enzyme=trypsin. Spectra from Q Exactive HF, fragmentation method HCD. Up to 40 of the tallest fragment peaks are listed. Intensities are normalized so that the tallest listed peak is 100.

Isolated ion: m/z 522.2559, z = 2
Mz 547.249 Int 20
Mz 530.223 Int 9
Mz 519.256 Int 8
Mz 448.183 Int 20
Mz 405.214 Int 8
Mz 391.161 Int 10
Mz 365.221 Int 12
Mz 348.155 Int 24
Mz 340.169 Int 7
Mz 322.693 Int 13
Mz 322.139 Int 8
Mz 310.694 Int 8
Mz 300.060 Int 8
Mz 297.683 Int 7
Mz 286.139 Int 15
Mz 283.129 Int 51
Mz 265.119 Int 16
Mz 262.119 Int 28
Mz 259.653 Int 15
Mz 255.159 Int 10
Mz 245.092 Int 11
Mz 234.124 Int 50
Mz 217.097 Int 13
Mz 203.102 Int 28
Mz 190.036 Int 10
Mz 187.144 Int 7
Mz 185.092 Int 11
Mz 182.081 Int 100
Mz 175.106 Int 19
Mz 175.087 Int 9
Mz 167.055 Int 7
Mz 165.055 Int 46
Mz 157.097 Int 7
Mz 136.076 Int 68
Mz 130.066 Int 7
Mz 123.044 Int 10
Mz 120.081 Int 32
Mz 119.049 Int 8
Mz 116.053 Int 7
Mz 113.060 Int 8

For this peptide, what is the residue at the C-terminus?
Tyrosine (Y)

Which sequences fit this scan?
  NFEGVITTY	confident, 99%

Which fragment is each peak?
F immonium	120.081
Y immonium	136.076
internal GV	157.097
internal TT-CO	175.106
y_1	182.081
internal TT-H2O	185.092
internal TT	203.102
a_2	234.124
b_2-NH3	245.092
b_2	262.119
y_2-H2O	265.119
y_2	283.129
internal EGV	286.139
b_3	391.161
b_4	448.183
a_5	519.256
b_5-NH3	530.223
b_5	547.249

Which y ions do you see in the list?
y1 and y2.

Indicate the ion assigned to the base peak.
Ion y_1 is the peak at m/z 182.081: the last residue (Y), charge 1+.

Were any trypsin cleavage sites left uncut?
There are none.

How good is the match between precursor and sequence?
theoretical_mz=522.2558; error=+0.1 ppm.